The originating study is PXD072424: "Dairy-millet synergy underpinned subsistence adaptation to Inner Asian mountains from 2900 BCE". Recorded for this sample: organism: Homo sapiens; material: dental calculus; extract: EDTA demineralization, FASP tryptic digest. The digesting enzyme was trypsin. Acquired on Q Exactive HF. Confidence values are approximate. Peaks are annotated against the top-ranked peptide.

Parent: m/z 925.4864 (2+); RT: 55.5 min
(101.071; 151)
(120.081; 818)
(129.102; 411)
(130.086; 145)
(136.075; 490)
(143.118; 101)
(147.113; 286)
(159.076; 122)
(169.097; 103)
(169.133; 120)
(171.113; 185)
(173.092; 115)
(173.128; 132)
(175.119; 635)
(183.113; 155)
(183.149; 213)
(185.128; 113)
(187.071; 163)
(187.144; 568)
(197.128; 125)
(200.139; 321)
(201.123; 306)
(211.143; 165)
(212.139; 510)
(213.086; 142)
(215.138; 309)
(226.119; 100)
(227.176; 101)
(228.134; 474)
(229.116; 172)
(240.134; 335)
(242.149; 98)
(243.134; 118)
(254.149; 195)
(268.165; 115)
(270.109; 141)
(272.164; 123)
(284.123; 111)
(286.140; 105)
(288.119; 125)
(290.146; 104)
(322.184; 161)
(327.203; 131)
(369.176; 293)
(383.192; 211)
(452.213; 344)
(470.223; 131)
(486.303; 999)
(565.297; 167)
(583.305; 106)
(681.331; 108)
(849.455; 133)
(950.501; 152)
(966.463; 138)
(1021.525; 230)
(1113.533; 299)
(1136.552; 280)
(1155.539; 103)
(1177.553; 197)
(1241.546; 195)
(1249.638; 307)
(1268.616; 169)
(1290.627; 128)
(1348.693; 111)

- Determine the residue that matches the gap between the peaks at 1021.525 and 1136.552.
  A gap of 115.027 fits aspartate (D), residue mass 115.027.

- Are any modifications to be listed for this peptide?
  No reportable modification.

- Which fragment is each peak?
  imm. F 120.081
y1 175.119
a2 187.144
b2-H2O 197.128
b2 215.138
b3-H2O 254.149
int(GET-H2O) 270.109
b3 272.164
int(GET) 288.119
b4-H2O 383.192
y4 486.303
b6-H2O 583.305
y7 849.455
y8 950.501
y9 1021.525
y10 1136.552
b12 1249.638
y12 1348.693

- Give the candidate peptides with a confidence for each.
  TIGETVLDATFTDPLTR
Match confidence: high